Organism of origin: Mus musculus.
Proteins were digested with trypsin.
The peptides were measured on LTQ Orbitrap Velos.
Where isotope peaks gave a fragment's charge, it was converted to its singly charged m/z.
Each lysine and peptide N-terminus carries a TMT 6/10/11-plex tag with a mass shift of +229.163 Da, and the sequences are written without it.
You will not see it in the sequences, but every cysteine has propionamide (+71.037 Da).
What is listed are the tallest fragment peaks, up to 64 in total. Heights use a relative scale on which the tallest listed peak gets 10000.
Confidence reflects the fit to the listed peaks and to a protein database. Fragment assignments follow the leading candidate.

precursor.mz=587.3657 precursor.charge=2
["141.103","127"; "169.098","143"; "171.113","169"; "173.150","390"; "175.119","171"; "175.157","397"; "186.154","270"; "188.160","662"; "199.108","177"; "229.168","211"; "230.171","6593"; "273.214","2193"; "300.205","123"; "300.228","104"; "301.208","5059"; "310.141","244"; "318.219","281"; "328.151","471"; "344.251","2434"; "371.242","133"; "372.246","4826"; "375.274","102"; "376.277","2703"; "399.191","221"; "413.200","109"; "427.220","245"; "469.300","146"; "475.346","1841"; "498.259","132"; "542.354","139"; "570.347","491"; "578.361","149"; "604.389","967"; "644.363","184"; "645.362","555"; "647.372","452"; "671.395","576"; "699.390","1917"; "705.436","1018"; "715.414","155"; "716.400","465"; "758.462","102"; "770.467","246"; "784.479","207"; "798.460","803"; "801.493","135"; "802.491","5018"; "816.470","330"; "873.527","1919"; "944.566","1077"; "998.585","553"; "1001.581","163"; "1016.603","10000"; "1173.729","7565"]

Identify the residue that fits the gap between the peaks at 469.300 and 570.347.
The two peaks differ by 101.047; this matches threonine (T), residue mass 101.048.

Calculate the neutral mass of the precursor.
Mass (neutral) 1172.717 Da, computed as (m/z − 1.00728) × 2.

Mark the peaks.
141.103  internal AP-CO
169.098  internal AP
171.113  internal PT-CO
199.108  internal PT
230.171  intact tag
273.214  a1
301.208  b1
310.141  internal PTE-H2O
328.151  internal PTE
344.251  a2
372.246  b2
376.277  y1
399.191  internal APTE
427.220  internal PTEV
469.300  b3
475.346  y2
542.354  a4
570.347  b4
578.361  precursor-H2O(2+)
604.389  y3
671.395  a5
699.390  b5
705.436  y4
770.467  a6
784.479  y5-H2O
798.460  b6
802.491  y5
873.527  y6
1173.729  precursor

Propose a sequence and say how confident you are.
AAPTEVK [near certain]

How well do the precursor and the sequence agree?
Taking 587.3658 as the calculated m/z, the error equals -0.2 ppm.

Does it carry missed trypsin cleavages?
Zero.

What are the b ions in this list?
b1, b2, b3, b4, b5 and b6.

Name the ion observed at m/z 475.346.
The peak at m/z 475.346 comes from y2, that is, the last 2 residues (VK), charge 1+.